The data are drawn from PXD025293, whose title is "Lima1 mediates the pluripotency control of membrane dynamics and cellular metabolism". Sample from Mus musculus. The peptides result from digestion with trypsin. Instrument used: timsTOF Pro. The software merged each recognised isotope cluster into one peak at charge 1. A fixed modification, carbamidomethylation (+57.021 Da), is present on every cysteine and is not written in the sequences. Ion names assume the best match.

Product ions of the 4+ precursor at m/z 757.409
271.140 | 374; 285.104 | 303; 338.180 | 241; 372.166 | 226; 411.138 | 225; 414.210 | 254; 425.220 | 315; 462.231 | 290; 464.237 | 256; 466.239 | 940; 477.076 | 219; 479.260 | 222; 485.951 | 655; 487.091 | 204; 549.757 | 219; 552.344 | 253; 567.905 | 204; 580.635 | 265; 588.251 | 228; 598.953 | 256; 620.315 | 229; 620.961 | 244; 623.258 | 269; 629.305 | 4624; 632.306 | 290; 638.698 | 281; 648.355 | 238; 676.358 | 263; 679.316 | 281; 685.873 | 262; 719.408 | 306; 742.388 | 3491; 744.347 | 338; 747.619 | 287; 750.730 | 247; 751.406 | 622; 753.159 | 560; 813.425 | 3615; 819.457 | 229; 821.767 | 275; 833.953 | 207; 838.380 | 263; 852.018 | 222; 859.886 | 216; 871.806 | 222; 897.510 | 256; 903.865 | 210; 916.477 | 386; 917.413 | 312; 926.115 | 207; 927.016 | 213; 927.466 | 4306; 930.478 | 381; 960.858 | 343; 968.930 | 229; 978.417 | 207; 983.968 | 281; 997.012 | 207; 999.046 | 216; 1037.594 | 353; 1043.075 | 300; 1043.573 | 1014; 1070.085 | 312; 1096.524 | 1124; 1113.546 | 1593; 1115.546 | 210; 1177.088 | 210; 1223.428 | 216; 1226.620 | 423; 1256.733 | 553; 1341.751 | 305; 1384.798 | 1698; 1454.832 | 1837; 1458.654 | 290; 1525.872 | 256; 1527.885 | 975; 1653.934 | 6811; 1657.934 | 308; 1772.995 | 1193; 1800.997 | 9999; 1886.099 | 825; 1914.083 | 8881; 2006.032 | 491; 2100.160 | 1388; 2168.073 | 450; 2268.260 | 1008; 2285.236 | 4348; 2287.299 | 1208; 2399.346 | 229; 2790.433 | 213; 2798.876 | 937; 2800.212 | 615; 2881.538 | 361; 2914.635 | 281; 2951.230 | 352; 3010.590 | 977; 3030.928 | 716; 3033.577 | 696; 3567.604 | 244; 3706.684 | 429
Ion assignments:
y2: 338.180
y3: 466.239
y4: 629.305
y5: 742.388
y6: 813.425
y7: 927.466
y7^2: 464.237
y8: 1113.546
y9: 1226.620
b13: 1454.832
b14: 1525.872
b15: 1653.934
b16: 1800.997
b17: 1914.083
b17^3: 638.698
b18: 2100.160
b20: 2285.236
y8-17: 1096.524
b13-17^2: 719.408
a16: 1772.995
precursor-17^4: 753.159
internal AAQ: 271.140
internal WNA: 372.166
internal LWN: 414.210
internal NALY: 462.231
Ranked matches: {"KGETIFIERPLVAAQFLWNALYQYR": "99%"}
Molecular formula: C144H216N36O36
Calculated mass: 3025.6178 Da
Share of listed intensity explained: 67%
Backbone bonds with an ion: 11 of 24
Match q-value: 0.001
Order not fixed by the main ion series: K1-A13, Y24-R25